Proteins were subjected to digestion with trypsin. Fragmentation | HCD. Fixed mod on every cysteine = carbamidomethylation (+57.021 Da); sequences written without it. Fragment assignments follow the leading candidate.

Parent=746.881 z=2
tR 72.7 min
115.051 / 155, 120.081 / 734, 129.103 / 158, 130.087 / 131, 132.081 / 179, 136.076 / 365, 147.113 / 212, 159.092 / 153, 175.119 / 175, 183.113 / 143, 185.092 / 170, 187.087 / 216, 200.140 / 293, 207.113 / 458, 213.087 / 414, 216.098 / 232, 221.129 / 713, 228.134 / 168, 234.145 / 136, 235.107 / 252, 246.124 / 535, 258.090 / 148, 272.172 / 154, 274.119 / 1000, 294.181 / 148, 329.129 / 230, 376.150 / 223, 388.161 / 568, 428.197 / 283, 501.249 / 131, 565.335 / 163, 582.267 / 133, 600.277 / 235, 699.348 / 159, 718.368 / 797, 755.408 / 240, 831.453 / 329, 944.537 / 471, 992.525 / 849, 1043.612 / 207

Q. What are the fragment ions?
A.
y1 +K: 147.113
y2 +F: 294.181
y5 +TAV: 565.335
y9: 992.525
b2 +SW: 274.119
b3 +N: 388.161
b4 +L: 501.249
y1-H2O: 129.103
y1-NH3: 130.087
a2: 246.124
internal PCA: 329.129
internal PCAV: 428.197
immonium F: 120.081
immonium W: 159.092

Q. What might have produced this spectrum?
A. SWNLPCAVTAVFK
How sure: fairly confident

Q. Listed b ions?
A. b2, b3 and b4.